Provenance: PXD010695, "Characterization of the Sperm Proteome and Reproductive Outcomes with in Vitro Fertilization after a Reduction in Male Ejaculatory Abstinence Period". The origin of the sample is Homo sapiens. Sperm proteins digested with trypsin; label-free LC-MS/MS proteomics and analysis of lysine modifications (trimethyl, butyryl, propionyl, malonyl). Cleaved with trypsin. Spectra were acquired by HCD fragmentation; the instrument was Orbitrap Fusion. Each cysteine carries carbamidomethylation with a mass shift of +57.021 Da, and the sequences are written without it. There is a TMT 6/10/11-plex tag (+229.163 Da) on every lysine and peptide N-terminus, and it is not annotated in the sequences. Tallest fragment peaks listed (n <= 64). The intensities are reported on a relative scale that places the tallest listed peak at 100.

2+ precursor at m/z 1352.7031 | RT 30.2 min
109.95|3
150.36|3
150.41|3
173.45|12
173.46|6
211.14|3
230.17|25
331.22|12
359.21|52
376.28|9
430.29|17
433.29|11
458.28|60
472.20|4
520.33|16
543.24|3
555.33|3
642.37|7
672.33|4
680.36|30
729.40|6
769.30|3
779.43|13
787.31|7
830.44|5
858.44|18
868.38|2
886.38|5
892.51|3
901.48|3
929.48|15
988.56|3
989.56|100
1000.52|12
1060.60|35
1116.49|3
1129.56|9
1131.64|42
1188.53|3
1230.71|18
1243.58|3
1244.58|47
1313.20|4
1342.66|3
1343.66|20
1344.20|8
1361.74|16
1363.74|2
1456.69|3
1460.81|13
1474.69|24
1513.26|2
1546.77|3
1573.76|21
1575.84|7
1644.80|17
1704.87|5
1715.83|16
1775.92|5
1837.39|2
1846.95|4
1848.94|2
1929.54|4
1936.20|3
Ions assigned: 376.28: y1, 433.29: y2, 520.33: y3, 680.36: y4, 779.43: y5, 892.51: y6, 989.56: y7, 1060.60: y8, 1131.64: y9, 1230.71: y10, 1361.74: y11, 1460.81: y12, 1575.84: y13, 1775.92: y15, 1846.95: y16, 359.21: b1, 458.28: b2, 555.33: b3, 642.37: b4, 729.40: b5, 858.44: b6, 929.48: b7, 1000.52: b8, 1129.56: b9, 1244.58: b10, 1343.66: b11, 1474.69: b12, 1573.76: b13, 1644.80: b14, 1715.83: b15, 1456.69: b12-H2O, 331.22: a1, 430.29: a2, 830.44: a6, 901.48: a7, 1344.20: prec-NH3(2+), 211.14: PL internal, 472.20: PSSEA internal, 543.24: PSSEAA internal, 230.17: tag ion
Top candidate: EVPSSEAAEDVMVAAPLVCSGK
Assignment confidence: secure, 99%
Close rivals: none in contention
Modified residues: only the fixed ones | Theoretical neutral mass: 2703.3865 Da | Matched intensity: 89% | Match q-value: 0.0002 | Source protein: Calcium-binding tyrosine phosphorylation-regulated protein (CABYR, O75952) | Position in protein: 208-229 | Organism: Homo sapiens | Precursor neutral mass: 2703.392 Da | Stretches of unproven order: none